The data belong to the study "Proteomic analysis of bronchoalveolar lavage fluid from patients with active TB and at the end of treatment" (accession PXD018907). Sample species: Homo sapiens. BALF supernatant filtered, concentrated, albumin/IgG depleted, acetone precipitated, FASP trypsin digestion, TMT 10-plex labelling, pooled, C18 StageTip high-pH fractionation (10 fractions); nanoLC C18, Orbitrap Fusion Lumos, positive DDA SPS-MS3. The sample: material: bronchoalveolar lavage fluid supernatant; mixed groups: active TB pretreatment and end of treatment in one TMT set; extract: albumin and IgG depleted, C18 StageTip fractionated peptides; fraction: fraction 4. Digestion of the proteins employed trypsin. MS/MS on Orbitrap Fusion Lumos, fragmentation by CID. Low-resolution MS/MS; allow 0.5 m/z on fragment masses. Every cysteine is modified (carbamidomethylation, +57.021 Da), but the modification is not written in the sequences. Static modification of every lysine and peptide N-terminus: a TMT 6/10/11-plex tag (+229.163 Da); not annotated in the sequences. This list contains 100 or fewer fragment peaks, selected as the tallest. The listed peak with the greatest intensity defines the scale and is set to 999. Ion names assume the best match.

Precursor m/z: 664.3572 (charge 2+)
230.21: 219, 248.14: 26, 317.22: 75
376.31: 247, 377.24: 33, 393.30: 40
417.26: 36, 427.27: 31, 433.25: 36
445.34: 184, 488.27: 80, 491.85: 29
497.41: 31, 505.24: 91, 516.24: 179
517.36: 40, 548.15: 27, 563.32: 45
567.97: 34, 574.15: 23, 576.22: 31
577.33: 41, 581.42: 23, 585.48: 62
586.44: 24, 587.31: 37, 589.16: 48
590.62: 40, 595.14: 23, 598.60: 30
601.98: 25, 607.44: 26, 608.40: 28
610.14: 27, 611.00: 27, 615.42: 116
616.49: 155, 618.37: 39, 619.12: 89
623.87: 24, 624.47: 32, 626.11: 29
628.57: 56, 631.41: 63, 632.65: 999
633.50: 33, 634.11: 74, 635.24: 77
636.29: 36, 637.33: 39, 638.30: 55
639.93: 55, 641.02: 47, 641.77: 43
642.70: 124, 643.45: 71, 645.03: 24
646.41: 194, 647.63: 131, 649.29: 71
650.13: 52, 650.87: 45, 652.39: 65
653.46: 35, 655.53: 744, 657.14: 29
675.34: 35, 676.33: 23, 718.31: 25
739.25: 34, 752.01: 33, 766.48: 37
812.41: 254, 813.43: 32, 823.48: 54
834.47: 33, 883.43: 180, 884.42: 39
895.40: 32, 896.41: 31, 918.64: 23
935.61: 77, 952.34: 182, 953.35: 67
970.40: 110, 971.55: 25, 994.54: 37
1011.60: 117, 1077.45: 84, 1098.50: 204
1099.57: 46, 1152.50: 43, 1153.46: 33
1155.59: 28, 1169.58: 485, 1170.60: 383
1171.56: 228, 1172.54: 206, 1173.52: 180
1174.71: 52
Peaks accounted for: 376.31 y1 +K, 505.24 y2 +E, 812.41 y4 +FC, 883.43 y5 +A, 1011.60 y6 +Q, 317.22 b1 +S, 445.34 b2 +Q, 516.24 b3 +A, 823.48 b5 +FC, 952.34 b6 +E, 427.27 b2-H2O, 646.41 b4-NH3, 417.26 a2, 655.53 prec-H2O++, 377.24 y1 iso1, 517.36 b3 iso1, 813.43 y4 iso1, 884.42 y5 iso1, 953.35 b6 iso1
Sequence: SQAFCEK
ID confidence: fairly confident, 85%
Lower-ranked matches: SQACFEK, doubtful, 5%
These differ by one swap of neighbours.
Formula: C52[13C]8H96N12[15N]2O17S
Bond coverage: 5 of 6
Protein's organism: Homo sapiens
Neutral mass: 1326.700 Da
Order not shown by the fragments: F4-C5